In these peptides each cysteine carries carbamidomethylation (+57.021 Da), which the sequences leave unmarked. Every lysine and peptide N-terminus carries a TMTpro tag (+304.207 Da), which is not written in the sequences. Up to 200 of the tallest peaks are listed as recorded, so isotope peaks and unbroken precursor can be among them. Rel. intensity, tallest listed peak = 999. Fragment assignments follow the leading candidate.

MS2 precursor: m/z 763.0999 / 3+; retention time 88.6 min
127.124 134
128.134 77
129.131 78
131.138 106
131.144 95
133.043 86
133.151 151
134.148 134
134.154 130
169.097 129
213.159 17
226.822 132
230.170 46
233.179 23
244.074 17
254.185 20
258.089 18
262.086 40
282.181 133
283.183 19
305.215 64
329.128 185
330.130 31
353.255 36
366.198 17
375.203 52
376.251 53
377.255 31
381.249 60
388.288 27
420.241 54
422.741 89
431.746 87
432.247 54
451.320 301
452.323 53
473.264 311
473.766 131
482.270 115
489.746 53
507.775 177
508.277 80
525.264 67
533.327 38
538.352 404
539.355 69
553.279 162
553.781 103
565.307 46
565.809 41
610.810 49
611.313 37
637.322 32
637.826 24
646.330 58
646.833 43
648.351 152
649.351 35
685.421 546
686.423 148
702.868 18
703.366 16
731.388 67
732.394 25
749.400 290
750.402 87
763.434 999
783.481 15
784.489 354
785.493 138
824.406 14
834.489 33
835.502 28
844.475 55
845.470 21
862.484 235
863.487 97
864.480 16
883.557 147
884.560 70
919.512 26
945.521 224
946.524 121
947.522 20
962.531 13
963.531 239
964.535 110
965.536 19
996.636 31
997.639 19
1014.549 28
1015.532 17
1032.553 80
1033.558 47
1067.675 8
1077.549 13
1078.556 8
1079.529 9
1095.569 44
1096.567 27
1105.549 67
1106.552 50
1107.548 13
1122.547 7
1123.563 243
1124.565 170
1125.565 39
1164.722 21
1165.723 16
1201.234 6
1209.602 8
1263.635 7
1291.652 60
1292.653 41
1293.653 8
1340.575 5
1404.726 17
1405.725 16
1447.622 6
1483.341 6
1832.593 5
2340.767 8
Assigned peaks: 451.320 [y1] | 538.352 [y2] | 685.421 [y3] | 784.489 [y4] | 883.557 [y5] | 996.636 [y6] | 1067.675 [y7] | 1164.722 [y8] | 420.241 [b1] | 533.327 [b2] | 648.351 [b3] | 749.400 [b4] | 862.484 [b5] | 963.531 [b6] | 1123.563 [b7] | 1291.652 [b9] | 1404.726 [b10] | 731.388 [b4-18] | 844.475 [b5-18] | 945.521 [b6-18] | 1105.549 [b7-18] | 834.489 [a5] | 1095.569 [a7] | 169.097 [int. PA] | 213.159 [int. LV] | 244.074 [int. TC-18] | 258.089 [int. CP] | 262.086 [int. TC] | 282.181 [int. PAL] | 329.128 [int. CPA] | 381.249 [int. PALV] | 133.043 [Imm-C(cam)] | 305.215 [cleaved tag] | 127.124 [tag reporter] | 128.134 [tag reporter] | 129.131 [tag reporter] | 131.138 [tag reporter] | 131.144 [tag reporter] | 133.151 [tag reporter] | 134.148 [tag reporter] | 134.154 [tag reporter] | 283.183 [int. PAL M+1] | 330.130 [int. CPA M+1] | 452.323 [y1 M+1] | 539.355 [y2 M+1] | 649.351 [b3 M+1] | 686.423 [y3 M+1] | 732.394 [b4-18 M+1] | 750.402 [b4 M+1] | 785.493 [y4 M+1] | 845.470 [b5-18 M+1] | 863.487 [b5 M+1] | 884.560 [y5 M+1] | 946.524 [b6-18 M+1] | 947.522 [b6-18 M+2] | 964.535 [b6 M+1] | 965.536 [b6 M+2] | 997.639 [y6 M+1] | 1096.567 [a7 M+1] | 1106.552 [b7-18 M+1] | 1107.548 [b7-18 M+2] | 1124.565 [b7 M+1] | 1125.565 [b7 M+2] | 1165.723 [y8 M+1] | 1292.653 [b9 M+1] | 1293.653 [b9 M+2] | 1405.725 [b10 M+1]
Best hit: DIDTLTCPALVVFSK
Reliability: 99%
Monoisotopic mass: 2286.2791 Da; Bond coverage: 14 of 14; Protein match: Probable cytosol aminopeptidase (pepA, Q6MH10); Organism: Bdellovibrio bacteriovorus; Neutral mass: 2286.278 Da; Residues whose order the peaks leave open: none

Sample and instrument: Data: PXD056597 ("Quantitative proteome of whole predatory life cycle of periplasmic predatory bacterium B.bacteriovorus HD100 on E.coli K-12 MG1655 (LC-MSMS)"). Organism of origin: Bdellovibrio bacteriovorus HD100. Conditions of this sample: strain: HD100 and K-12 MG1655; material: cell pellet; genotype: wild type; medium: Ca/HEPES buffer. Proteolytic enzyme: trypsin. Instrument = Orbitrap Fusion Lumos.